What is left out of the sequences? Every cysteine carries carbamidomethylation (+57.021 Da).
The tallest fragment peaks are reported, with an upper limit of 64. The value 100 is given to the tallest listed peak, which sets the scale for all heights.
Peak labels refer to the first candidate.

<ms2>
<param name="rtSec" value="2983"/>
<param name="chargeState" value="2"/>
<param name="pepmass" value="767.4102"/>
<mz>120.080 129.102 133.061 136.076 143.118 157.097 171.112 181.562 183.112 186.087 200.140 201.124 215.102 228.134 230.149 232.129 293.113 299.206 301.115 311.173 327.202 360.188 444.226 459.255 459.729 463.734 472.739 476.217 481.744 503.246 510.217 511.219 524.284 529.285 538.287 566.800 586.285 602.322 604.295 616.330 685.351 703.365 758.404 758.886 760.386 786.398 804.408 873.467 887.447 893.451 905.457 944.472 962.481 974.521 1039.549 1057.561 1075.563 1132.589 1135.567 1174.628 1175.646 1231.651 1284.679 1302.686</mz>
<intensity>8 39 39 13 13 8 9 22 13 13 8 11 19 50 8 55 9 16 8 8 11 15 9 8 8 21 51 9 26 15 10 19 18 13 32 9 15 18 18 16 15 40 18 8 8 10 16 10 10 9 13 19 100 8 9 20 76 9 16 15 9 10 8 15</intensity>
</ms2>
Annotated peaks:
133.061	y_1
232.129	y_2
360.188	y_4
459.255	y_5
503.246	b_5
604.295	b_6
703.365	b_7
804.408	b_8
905.457	b_9
962.481	b_10
481.744	b_10 2+
1075.563	b_11
538.287	b_11 2+
1174.628	b_12
1231.651	b_13
616.330	b_13 2+
1302.686	b_14
215.102	y_2-NH3
586.285	b_6-H2O
685.351	b_7-H2O
786.398	b_8-H2O
887.447	b_9-H2O
444.226	b_9-H2O 2+
944.472	b_10-H2O
472.739	b_10-H2O 2+
1057.561	b_11-H2O
529.285	b_11-H2O 2+
1284.679	b_14-H2O
758.404	precursor-H2O 2+
758.886	precursor-NH3 2+
129.102	internal-VG-CO
143.118	internal-GL-CO
157.097	internal-VG
171.112	internal-GL
183.112	internal-TV-H2O
201.124	internal-TV
228.134	internal-VGA
230.149	internal-TK
327.202	internal-GLVG
Ranked matches:
#1 TGTKDTVTTGLVGAVN [99%]
Mods: none
Chemical formula: C64H112N18O25
Cleavages seen: 11 of 15
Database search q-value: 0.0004
From protein: Perilipin-4 (PLIN4, Q96Q06)
Location: 595-610
Organism: Homo sapiens
Observed mass: 1532.806 Da
Order not shown by the fragments: T1-D5

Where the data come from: The sample is from Homo sapiens. Digest: chymotrypsin. Fragmentation by HCD; spectra measured on Orbitrap Eclipse.